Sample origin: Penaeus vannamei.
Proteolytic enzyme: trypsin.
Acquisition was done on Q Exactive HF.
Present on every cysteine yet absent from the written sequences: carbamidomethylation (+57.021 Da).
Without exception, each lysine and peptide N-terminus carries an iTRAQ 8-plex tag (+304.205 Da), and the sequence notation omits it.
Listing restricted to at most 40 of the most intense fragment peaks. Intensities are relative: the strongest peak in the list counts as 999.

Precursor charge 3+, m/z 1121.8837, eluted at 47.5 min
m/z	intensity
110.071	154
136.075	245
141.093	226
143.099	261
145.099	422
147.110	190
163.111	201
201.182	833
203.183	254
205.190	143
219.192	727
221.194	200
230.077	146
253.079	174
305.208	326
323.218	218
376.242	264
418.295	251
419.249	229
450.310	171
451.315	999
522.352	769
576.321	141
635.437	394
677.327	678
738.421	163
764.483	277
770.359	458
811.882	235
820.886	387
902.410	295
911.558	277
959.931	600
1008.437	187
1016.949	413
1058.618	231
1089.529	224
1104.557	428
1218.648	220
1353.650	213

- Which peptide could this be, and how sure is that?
  NYRPVCGSDGETYN[Deamidated]NICFFEIAK, highly likely, 90%; alternatively NYRPVCGSDGETYNN[Deamidated]ICFFEIAK, less likely, 5%
Positional isomers that this scan does not fully resolve.

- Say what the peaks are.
  136.075 [immonium Y] | 230.077 [internal-N[Deamidated]N] | 419.249 [b1] | 451.315 [y1] | 522.352 [y2] | 635.437 [y3] | 677.327 [b9²⁺] | 738.421 [b3] | 764.483 [y4] | 770.359 [b11²⁺] | 811.882 [b12-H2O²⁺] | 820.886 [b12²⁺] | 902.410 [b13²⁺] | 911.558 [y5] | 959.931 [b14²⁺] | 1008.437 [b15-NH3²⁺] | 1016.949 [b15²⁺] | 1058.618 [y6] | 1218.648 [y7] | 1353.650 [b9]